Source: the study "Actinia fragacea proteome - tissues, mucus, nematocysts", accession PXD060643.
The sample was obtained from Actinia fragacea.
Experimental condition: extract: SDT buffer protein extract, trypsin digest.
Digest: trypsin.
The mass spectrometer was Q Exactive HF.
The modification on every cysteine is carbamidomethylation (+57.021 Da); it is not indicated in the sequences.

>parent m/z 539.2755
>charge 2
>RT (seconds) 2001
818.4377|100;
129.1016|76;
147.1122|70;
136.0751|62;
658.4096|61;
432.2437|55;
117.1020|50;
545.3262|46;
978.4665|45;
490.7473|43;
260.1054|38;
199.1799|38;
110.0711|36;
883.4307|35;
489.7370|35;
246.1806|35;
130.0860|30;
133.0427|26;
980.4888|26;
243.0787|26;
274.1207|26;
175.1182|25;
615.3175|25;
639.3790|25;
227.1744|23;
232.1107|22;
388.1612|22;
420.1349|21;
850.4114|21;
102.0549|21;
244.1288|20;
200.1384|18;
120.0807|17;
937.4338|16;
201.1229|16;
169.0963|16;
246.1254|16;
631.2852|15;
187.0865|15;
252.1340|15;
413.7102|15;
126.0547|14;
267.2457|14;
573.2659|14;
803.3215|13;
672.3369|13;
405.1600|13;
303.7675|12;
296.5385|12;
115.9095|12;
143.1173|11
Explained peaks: [(102.0549, "Imm-E"), (129.1016, "y1-H2O"), (130.0860, "y1-NH3"), (133.0427, "Imm-C(cam)"), (147.1122, "y1"), (232.1107, "a2"), (246.1806, "y2"), (260.1054, "b2"), (420.1349, "b3"), (432.2437, "y4"), (489.7370, "y8++"), (545.3262, "y5"), (658.4096, "y6"), (818.4377, "y7"), (978.4665, "y8")]
Potential peptides:
#1 VCCLIGEVK (prob. 99%)
Modifications: only the fixed ones; Monoisotopic mass: 1076.5358 Da; Mass error: +0.6 ppm; Intensity explained: 46%; Cleavages seen: 7 of 8; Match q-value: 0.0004; From protein: Superoxide dismutase [Cu-Zn] (LOC116305326, A0A6P8IYQ1); Stretches of unproven order: G6-E7